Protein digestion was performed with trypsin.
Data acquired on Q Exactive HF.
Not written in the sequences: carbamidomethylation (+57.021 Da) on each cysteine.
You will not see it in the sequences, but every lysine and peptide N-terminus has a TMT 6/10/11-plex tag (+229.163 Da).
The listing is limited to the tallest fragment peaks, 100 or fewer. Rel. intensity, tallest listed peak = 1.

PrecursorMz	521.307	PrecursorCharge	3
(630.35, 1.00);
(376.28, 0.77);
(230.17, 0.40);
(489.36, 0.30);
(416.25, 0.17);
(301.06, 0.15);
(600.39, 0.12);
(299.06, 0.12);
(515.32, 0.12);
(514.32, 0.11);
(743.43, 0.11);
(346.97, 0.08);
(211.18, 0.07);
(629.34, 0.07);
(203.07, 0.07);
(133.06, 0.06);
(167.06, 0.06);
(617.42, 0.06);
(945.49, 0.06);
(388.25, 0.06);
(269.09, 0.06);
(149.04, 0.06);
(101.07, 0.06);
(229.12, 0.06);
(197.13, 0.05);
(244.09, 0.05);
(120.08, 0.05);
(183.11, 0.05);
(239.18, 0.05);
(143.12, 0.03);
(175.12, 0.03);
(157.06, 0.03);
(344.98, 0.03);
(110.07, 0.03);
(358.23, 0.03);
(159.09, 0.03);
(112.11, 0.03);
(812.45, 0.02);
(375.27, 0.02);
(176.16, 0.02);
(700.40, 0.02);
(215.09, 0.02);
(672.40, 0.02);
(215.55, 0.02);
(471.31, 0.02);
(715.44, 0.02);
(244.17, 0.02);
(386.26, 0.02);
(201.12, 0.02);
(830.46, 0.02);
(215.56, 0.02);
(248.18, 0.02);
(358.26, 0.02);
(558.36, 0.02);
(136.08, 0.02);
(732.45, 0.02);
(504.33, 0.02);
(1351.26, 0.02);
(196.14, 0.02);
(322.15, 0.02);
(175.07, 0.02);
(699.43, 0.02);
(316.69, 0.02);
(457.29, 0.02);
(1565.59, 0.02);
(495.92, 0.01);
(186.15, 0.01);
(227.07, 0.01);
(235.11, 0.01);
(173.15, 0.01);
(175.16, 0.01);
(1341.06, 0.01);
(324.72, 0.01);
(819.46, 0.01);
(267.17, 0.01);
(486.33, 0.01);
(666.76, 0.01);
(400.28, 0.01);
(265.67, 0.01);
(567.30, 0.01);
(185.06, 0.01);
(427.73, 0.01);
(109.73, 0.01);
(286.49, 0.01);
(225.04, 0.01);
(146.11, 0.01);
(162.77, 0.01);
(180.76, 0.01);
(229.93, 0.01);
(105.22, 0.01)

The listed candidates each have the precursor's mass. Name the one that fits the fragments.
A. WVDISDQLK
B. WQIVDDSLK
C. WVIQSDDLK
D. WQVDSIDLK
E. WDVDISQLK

Final answer: A, WVDISDQLK. Matched b and y ion counts: 10 for A, 3 for B, 4 for C, 3 for D and 6 for E.

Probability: 0.99
Fragment annotation:
376.28  y1 +K
489.36  y2 +L
617.42  y3 +Q
732.45  y4 +D
416.25  b1 +W
515.32  b2 +V
630.35  b3 +D
743.43  b4 +I
830.46  b5 +S
945.49  b6 +D
358.26  y1-H2O
600.39  y3-NH3
812.45  b5-H2O
388.25  a1
715.44  a4
175.07  internal-SD-CO
183.11  internal-IS-H2O
185.06  internal-SD-H2O
201.12  internal-IS
203.07  internal-SD
229.12  internal-DI
244.09  internal-DQ
101.07  immonium Q
159.09  immonium W
230.17  whole tag